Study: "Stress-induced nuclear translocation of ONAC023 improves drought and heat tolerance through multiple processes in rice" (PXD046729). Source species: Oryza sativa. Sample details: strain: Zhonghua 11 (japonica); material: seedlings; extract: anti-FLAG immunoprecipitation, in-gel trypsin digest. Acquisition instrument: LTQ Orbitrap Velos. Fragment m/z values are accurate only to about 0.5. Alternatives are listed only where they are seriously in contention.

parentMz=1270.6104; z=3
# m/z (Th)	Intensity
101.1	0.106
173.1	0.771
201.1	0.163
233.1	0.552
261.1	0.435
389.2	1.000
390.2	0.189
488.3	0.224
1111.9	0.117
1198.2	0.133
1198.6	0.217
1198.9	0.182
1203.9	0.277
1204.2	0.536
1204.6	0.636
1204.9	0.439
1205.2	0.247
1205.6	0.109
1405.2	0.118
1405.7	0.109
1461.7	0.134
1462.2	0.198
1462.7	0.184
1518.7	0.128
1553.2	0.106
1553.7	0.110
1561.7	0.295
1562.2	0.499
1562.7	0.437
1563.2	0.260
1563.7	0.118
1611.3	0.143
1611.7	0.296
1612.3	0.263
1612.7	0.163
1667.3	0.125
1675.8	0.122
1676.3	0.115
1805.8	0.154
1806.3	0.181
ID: no reliable match